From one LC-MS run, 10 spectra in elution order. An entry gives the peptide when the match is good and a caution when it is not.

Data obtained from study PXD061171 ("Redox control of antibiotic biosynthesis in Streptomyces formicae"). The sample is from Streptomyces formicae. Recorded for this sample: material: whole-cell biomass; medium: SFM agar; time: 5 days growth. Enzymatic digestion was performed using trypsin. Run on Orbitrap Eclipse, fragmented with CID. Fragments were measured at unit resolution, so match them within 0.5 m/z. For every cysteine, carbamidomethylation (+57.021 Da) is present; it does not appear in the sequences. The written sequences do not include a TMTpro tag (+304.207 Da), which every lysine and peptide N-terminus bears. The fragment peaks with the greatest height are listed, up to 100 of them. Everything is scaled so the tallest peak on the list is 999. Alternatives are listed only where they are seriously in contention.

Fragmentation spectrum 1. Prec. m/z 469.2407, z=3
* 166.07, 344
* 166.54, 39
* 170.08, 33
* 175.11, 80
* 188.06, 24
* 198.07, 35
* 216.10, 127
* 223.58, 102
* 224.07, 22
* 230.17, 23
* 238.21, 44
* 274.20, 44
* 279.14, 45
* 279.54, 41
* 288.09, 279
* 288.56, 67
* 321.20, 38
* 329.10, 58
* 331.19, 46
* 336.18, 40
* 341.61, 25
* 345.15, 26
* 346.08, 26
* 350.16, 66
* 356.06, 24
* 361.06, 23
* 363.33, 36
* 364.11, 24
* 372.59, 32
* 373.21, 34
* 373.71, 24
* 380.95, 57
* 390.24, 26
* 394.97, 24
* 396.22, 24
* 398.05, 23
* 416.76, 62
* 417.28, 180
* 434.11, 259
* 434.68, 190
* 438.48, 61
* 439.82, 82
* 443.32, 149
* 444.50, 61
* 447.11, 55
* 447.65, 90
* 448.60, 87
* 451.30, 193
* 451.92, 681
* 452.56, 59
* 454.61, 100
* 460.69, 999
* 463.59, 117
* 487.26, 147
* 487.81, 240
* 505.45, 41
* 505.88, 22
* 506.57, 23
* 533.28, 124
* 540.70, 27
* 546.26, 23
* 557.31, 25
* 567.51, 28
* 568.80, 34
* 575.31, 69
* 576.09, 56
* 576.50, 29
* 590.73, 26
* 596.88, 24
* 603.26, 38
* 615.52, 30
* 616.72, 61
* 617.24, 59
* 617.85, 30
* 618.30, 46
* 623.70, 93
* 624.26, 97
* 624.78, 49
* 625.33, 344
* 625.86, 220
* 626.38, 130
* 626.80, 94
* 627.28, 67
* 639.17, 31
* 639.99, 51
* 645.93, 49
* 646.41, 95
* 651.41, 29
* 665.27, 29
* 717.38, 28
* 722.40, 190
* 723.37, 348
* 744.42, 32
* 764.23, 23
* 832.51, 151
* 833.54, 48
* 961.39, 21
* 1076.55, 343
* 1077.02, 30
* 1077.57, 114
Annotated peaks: none made
Proposed peptide: none found

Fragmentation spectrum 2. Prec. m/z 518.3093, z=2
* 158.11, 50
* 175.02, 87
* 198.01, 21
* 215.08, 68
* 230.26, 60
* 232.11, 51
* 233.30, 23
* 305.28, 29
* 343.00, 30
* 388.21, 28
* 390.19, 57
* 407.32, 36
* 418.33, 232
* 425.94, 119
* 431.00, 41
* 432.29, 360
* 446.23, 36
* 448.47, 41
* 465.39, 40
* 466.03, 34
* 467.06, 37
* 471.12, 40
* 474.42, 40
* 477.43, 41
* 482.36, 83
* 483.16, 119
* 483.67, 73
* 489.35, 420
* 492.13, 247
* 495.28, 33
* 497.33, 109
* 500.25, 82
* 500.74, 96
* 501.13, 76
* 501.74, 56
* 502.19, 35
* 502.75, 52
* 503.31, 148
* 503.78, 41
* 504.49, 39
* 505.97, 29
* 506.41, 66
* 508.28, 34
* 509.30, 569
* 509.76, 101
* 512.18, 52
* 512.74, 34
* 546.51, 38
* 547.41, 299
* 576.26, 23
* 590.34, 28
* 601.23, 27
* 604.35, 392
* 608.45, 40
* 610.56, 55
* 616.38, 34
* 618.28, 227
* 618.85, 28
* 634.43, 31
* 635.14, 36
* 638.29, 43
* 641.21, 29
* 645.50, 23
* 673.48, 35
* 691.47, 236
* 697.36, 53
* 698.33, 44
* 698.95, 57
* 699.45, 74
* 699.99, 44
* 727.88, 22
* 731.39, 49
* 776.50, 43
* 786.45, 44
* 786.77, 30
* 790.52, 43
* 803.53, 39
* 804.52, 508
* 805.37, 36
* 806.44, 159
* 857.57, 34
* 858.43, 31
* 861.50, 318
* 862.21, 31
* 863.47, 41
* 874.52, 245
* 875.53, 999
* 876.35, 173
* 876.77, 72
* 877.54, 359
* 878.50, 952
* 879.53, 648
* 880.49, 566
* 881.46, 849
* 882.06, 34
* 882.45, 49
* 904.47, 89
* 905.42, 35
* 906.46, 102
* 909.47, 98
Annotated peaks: 175.02 y1; 232.11 y2; 489.35 y5; 618.28 y6; 418.33 b1; 547.41 b2; 634.43 b3; 691.47 b4; 804.52 b5; 861.50 b6; 158.11 y1-17; 616.38 b3-18; 673.48 b4-18; 509.30 precursor-18^2; 805.37 b5 isotope
Proposed peptide: LESGLGR (moderate)

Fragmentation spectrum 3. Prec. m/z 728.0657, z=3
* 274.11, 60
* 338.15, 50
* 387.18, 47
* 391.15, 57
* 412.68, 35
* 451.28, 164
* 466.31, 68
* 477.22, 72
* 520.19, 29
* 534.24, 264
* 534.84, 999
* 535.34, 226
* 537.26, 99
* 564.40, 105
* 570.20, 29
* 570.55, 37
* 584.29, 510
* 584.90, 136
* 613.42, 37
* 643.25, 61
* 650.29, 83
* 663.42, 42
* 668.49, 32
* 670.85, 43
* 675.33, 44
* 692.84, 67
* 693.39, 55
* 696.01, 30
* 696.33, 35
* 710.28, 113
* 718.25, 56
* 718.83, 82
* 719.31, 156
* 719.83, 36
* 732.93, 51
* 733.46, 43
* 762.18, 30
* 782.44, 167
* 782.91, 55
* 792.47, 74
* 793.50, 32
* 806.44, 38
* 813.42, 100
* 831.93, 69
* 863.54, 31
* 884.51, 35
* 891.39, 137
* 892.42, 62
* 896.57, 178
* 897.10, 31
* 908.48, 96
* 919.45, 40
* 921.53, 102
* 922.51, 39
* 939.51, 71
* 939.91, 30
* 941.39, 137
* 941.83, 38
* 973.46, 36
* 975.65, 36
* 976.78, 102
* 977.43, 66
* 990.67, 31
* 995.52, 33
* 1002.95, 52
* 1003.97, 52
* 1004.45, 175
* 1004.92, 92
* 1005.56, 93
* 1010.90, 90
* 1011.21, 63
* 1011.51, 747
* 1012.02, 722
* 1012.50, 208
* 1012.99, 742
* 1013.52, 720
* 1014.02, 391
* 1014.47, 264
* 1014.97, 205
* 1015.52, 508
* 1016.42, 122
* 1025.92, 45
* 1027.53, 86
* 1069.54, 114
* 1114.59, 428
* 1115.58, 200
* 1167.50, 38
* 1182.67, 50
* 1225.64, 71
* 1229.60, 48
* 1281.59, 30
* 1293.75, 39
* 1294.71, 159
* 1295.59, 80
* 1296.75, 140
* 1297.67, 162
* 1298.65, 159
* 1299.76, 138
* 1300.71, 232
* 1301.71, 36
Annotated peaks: none made
Proposed peptide: unassigned

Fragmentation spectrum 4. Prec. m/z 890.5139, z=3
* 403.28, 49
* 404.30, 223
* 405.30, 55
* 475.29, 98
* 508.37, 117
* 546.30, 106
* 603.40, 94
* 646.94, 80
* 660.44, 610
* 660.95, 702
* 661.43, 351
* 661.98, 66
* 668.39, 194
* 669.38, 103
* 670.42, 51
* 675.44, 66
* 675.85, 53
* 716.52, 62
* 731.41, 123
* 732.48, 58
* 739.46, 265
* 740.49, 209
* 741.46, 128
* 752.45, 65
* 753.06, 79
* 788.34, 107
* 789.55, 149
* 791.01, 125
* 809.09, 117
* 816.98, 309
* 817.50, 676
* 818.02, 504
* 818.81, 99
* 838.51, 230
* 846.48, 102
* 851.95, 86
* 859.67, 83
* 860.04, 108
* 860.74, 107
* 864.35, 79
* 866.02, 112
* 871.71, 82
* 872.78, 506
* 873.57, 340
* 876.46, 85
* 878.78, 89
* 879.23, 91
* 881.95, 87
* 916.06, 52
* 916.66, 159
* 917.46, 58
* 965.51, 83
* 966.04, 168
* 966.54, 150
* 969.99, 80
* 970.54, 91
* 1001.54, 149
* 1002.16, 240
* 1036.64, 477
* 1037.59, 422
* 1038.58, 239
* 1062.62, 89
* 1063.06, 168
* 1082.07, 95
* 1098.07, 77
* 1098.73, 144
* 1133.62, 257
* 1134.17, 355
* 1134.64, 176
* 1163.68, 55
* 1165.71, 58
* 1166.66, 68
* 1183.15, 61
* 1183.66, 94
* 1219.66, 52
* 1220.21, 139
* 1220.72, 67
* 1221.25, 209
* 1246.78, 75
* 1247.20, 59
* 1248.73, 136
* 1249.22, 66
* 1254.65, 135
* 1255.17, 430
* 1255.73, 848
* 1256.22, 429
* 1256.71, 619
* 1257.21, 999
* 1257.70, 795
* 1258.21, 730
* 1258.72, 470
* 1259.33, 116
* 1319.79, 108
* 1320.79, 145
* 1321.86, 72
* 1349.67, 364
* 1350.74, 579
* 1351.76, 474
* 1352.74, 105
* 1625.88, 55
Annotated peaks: none made
Proposed peptide: no reliable match

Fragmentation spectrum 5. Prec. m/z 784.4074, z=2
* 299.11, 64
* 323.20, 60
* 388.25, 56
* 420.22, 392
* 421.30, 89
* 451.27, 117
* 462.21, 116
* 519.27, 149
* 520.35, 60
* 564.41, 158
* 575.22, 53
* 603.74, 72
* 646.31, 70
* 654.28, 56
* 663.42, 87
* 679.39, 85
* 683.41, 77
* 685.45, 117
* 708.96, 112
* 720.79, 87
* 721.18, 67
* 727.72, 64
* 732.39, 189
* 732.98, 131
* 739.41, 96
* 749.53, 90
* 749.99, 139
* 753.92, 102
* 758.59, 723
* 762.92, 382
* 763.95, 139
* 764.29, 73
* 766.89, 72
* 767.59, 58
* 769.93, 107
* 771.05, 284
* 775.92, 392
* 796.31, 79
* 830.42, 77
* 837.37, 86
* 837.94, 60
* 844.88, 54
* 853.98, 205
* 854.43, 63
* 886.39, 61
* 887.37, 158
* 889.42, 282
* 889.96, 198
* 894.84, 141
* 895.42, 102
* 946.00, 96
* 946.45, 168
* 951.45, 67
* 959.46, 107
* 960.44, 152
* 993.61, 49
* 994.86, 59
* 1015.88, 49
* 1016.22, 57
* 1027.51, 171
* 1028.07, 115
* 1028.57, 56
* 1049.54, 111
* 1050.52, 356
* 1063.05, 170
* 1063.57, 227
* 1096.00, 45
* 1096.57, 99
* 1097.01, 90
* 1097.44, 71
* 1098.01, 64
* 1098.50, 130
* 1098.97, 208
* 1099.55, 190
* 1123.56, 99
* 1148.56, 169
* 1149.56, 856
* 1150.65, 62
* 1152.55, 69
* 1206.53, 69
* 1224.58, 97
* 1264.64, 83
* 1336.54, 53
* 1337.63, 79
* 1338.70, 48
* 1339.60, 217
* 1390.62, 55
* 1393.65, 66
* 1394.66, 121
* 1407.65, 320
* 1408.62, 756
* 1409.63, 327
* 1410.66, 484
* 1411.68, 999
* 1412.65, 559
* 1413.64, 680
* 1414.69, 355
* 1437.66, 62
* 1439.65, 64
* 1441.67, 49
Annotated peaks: 886.39 y8; 1049.54 y9; 1148.56 y10; 420.22 b1; 519.27 b2; 739.41 b4; 796.31 b5; 959.46 b6; 1336.54 b9; 1393.65 b10; 654.28 a3; 421.30 b1 isotope; 520.35 b2 isotope
Proposed peptide: DVYGGYYTLGR (strong)
Formula: C66[13C]7H107N15[15N]2O21; Error: -0.0 ppm; Bonds covered: 8 of 10

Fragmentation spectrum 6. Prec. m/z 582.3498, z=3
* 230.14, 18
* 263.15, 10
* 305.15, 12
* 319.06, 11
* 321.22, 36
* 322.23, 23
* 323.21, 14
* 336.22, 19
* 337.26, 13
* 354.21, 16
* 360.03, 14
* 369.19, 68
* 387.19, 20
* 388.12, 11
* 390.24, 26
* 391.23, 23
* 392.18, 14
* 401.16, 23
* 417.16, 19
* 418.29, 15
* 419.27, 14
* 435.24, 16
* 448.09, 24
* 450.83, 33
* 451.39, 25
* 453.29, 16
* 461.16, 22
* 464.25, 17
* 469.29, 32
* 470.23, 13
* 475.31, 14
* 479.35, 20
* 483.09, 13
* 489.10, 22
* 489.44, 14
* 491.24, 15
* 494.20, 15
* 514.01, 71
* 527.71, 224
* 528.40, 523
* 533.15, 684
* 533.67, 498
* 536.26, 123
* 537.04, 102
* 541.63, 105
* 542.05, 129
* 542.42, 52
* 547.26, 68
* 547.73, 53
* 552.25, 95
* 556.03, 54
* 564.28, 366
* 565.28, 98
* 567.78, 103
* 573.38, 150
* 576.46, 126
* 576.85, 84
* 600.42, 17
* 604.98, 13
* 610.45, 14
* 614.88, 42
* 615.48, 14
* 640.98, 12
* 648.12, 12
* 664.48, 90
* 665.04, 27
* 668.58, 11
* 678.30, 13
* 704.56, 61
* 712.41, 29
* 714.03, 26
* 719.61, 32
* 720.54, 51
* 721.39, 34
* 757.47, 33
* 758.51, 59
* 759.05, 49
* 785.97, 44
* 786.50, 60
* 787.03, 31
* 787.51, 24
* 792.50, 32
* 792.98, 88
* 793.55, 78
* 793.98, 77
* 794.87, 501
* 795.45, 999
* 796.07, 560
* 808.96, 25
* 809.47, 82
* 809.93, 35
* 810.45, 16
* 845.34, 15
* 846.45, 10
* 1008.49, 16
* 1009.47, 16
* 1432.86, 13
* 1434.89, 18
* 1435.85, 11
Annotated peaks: none made
Proposed peptide: unknown

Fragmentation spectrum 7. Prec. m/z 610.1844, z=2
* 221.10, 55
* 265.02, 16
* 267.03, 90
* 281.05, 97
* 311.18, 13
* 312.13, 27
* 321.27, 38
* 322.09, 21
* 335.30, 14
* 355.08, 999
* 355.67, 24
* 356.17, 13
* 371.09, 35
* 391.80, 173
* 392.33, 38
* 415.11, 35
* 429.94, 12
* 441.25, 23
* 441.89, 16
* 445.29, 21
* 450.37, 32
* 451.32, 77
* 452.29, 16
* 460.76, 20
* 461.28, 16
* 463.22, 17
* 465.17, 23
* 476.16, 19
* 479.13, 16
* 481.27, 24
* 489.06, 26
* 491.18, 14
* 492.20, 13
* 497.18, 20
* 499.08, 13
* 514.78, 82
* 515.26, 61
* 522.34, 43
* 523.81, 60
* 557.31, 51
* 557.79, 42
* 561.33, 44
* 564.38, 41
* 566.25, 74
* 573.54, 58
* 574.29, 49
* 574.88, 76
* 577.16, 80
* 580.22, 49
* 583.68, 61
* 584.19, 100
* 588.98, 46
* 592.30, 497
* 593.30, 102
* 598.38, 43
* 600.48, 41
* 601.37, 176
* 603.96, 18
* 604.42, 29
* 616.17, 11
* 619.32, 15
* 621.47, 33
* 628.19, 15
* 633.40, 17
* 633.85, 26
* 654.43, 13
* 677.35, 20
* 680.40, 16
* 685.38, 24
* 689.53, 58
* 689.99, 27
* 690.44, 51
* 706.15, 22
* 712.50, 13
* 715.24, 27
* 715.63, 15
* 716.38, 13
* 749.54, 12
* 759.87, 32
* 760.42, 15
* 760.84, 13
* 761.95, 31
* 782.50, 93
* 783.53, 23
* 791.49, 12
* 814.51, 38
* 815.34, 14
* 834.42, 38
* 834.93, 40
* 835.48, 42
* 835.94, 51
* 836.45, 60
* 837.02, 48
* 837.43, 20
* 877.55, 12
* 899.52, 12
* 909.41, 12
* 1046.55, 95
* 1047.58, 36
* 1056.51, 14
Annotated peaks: none made
Proposed peptide: no confident match

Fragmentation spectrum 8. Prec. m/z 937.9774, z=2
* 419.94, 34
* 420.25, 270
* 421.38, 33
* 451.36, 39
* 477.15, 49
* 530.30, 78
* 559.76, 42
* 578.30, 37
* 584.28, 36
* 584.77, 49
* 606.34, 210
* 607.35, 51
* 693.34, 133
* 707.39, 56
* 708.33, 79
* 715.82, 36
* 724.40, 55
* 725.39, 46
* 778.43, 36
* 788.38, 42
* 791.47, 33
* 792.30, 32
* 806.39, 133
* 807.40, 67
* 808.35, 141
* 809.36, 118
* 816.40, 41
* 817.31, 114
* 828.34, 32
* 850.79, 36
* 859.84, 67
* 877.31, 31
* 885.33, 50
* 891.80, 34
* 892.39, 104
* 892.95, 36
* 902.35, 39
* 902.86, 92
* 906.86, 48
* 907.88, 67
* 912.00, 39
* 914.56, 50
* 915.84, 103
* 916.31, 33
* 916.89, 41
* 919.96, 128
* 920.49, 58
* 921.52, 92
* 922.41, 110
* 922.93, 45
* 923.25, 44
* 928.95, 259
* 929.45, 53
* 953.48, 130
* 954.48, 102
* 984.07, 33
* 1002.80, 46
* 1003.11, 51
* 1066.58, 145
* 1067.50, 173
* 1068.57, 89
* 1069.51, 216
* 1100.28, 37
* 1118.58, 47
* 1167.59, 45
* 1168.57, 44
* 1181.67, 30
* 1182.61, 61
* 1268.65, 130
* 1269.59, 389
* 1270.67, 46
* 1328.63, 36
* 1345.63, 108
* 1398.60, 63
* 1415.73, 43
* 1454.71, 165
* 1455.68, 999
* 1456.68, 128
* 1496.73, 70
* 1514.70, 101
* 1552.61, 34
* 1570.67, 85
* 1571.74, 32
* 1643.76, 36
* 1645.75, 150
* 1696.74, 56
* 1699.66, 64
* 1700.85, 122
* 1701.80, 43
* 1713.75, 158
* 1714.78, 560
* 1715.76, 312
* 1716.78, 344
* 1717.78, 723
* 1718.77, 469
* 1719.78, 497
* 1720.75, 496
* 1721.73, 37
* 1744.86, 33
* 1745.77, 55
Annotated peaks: none made
Proposed peptide: unassigned

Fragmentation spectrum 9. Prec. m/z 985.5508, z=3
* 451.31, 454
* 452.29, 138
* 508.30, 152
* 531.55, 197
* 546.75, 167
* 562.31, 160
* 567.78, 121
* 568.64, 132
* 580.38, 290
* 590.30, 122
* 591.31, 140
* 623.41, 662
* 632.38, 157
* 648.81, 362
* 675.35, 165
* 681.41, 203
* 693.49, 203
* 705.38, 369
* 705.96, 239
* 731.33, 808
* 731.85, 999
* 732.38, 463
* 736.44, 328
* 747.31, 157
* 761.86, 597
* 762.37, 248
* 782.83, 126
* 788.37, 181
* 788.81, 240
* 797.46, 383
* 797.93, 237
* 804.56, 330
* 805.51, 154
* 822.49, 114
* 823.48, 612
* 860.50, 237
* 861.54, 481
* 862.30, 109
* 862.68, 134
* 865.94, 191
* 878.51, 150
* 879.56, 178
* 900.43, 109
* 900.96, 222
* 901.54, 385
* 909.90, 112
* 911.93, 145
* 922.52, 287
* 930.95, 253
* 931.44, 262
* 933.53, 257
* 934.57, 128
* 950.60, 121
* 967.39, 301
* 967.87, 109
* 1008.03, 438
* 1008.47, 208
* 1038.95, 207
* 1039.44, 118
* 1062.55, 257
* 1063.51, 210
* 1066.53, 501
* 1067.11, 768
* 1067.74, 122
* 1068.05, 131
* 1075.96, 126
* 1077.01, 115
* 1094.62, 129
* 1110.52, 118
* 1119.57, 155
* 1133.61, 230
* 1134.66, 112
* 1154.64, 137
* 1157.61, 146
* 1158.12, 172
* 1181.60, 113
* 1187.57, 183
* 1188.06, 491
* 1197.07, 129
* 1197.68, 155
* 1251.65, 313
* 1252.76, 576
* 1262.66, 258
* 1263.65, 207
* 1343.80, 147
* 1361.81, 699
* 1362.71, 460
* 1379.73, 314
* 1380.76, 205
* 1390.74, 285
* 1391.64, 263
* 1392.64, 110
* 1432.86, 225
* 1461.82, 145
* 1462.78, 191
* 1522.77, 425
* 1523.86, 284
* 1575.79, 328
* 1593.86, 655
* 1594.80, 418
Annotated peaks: none made
Proposed peptide: no reliable match

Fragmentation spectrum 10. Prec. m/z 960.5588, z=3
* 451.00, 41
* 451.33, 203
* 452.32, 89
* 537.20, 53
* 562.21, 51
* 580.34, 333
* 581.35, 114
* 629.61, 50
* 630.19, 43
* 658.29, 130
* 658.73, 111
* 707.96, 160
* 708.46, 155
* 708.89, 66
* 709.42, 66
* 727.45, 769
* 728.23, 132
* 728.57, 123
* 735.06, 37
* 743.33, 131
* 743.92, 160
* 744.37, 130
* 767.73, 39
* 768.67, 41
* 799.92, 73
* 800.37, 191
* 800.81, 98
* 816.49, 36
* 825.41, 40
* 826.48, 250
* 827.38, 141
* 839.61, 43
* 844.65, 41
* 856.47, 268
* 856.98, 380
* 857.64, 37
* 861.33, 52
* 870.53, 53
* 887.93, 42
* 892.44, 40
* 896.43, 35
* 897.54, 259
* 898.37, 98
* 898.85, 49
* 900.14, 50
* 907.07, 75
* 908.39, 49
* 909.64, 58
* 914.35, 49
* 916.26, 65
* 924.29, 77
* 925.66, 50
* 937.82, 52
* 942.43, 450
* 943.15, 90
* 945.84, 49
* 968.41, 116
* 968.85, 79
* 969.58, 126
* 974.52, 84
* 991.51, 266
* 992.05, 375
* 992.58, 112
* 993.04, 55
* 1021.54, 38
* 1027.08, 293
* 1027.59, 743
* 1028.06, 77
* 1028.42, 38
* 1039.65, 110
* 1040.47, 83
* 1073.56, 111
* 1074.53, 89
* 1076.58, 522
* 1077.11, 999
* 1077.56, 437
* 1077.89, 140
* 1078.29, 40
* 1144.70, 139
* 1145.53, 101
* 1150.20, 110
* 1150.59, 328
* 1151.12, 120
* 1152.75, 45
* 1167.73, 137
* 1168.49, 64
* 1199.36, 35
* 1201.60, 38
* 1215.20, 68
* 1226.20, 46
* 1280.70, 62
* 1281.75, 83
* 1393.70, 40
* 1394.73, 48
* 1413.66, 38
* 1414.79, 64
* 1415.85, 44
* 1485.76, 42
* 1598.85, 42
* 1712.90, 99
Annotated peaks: none made
Proposed peptide: no reliable match